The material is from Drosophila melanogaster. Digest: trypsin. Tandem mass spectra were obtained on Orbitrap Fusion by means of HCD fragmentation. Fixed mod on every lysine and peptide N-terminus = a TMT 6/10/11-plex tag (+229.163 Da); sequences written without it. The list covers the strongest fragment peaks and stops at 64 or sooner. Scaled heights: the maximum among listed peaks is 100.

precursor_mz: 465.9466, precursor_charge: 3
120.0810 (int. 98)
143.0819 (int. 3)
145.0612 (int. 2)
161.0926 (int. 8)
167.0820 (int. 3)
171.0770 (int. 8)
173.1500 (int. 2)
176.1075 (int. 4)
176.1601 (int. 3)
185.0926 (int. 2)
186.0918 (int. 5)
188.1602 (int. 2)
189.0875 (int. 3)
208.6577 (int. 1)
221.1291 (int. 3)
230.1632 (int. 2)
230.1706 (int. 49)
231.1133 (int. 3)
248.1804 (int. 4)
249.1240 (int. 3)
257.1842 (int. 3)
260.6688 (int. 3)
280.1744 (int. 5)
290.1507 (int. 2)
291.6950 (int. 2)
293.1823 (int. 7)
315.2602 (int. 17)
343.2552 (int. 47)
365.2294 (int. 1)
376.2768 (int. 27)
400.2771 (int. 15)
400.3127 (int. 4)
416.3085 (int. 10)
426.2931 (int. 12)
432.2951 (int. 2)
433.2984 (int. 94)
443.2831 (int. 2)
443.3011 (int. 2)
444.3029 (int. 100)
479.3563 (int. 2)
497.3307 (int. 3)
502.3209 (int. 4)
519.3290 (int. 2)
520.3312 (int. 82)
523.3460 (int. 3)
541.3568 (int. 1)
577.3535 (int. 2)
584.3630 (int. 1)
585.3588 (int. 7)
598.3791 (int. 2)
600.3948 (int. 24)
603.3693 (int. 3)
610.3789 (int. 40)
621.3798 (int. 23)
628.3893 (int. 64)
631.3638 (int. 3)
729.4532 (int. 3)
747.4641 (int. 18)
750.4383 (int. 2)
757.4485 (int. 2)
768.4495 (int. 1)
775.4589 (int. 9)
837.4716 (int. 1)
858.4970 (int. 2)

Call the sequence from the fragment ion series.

The precursor appears at m/z 465.9466 with charge 3+; its neutral mass is 1394.818 Da.

The y-ion series, read from the C-terminus, with a start of 19.018 (water plus a proton):
y1 376.2768: +357.2590 = K(+229.16)
y2 433.2984: +57.0216 = G
y3 520.3312: +87.0328 = S
y4 621.3798: +101.0486 = T
y5 768.4495: +147.0697 = F
From the final y ion to the whole peptide (MH+): 627.38 = an unresolved gap

With a proton (1.007) as the starting point, the b ladder from the N-terminus reads:
b1 343.2552: +342.2479 = L/I with the terminal +229.16
b2 444.3029: +101.0477 = T
b3 541.3568: +97.0539 = P
b4 628.3893: +87.0325 = S
b5 775.4589: +147.0696 = F

This spectrum was matched to LTPSFTSGK, which has a computed mass of 1394.818 Da. The ladders do not distinguish L from I.

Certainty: firm
Assignments: {"120.0810": "immonium F", "145.0612": "internal SG", "161.0926": "internal TS-CO", "167.0820": "internal PS-H2O", "171.0770": "internal TS-H2O", "185.0926": "internal PS", "189.0875": "internal TS", "221.1291": "internal FT-CO", "230.1706": "tag ion", "231.1133": "internal FT-H2O", "249.1240": "internal FT", "260.6688": "y3++", "315.2602": "a1", "343.2552": "b1", "376.2768": "y1", "416.3085": "a2", "426.2931": "b2-H2O", "433.2984": "y2", "444.3029": "b2", "502.3209": "y3-H2O", "520.3312": "y3", "523.3460": "b3-H2O", "541.3568": "b3", "600.3948": "a4", "603.3693": "y4-H2O", "610.3789": "b4-H2O", "621.3798": "y4", "628.3893": "b4", "747.4641": "a5", "750.4383": "y5-H2O", "757.4485": "b5-H2O", "768.4495": "y5", "775.4589": "b5", "837.4716": "y6-H2O", "858.4970": "b6-H2O"}